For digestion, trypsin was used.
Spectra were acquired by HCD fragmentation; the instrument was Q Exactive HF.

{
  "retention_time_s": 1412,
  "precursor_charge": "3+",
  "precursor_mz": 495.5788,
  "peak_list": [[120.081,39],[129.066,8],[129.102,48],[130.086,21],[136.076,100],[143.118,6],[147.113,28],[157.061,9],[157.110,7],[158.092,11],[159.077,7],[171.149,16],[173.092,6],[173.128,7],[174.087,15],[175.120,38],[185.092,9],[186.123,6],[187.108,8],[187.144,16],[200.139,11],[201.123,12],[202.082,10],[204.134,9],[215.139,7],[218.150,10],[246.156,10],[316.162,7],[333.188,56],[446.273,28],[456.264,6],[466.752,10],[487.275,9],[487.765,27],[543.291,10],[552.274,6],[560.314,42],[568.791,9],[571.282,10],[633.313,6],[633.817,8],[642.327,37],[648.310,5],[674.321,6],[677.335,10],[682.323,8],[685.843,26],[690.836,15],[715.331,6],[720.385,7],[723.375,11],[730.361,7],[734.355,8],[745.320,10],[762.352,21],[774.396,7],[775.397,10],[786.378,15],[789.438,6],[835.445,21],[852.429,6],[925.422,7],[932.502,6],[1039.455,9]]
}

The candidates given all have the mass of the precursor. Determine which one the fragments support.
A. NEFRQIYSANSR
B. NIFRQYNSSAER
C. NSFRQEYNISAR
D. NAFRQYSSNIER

Result: C, NSFRQEYNISAR. Per candidate, the matched b and y ions number 2 for A, 2 for B, 15 for C and 2 for D.

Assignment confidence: almost certain
Annotation: imm Y at 136.076; y3+ at 333.188; y5+ at 560.314; imm F at 120.081; y1+ at 175.120; y10++ at 642.327; y4+ at 446.273; y11++ at 685.843; b6+ at 762.352; a2+ at 174.087; int IS at 201.123; y6+ at 723.375; y1-NH3+ at 158.092; y2+ at 246.156; b2+ at 202.082; y5-NH3+ at 543.291; b6-NH3+ at 745.320; y11-NH3++ at 677.335; b8+ at 1039.455; y9++ at 568.791; a6+ at 734.355; y10-NH3++ at 633.817; int IS-CO at 173.128; b7+ at 925.422; int SA at 159.077; y3-NH3+ at 316.162; b5+ at 633.313; y7+ at 852.429